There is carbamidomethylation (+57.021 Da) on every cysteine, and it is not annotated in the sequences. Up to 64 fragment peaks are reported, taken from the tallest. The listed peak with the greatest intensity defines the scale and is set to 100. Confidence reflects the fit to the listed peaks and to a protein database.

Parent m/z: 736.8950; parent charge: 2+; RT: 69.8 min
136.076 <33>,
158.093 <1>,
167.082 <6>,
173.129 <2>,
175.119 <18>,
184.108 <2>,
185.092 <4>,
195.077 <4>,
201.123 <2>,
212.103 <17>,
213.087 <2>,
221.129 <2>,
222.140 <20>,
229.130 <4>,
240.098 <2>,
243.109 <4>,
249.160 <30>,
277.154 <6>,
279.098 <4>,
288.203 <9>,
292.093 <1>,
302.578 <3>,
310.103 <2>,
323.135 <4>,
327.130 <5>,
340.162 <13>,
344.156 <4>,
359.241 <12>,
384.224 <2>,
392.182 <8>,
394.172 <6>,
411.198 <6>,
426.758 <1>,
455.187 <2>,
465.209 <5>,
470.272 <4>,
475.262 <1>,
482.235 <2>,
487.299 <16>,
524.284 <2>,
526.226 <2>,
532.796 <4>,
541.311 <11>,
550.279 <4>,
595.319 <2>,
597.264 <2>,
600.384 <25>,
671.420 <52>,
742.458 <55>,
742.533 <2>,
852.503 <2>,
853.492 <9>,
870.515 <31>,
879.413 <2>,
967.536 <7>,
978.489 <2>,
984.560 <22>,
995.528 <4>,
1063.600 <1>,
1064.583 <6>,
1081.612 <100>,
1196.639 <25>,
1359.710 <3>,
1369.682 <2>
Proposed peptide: LYDPNQAALQALR
Estimated confidence: 0.99
Mods: none; Precursor mass error: -2.0 ppm; Observed mass: 1471.775 Da
Fragment matches: Y immonium 136.076 | y1-17 158.093 | y1 175.119 | PN-28 internal 184.108 | DP-28 internal 185.092 | PN internal 212.103 | DP internal 213.087 | NQ internal 243.109 | a2 249.160 | b2 277.154 | YD internal 279.098 | y2 288.203 | DPN internal 327.130 | PNQ internal 340.162 | y3 359.241 | QAAL internal 384.224 | b3 392.182 | PNQA internal 411.198 | DPNQ internal 455.187 | y4-17 470.272 | PNQAA internal 482.235 | y4 487.299 | y10-17^2 532.796 | y10^2 541.311 | PNQAAL internal 595.319 | y5 600.384 | y6 671.420 | y7 742.458 | y8-17 853.492 | y8 870.515 | y9-17 967.536 | y9 984.560 | y10-17 1064.583 | y10 1081.612 | y11 1196.639 | y12 1359.710

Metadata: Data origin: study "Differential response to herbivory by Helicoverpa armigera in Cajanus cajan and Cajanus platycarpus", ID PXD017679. Sample species: Cajanus cajan. Leaf protein extraction, FASP digestion with trypsin, C18 stage-tip cleanup, LC-MS/MS on Q Exactive HF. Proteins were subjected to digestion with trypsin. Spectra from Q Exactive HF.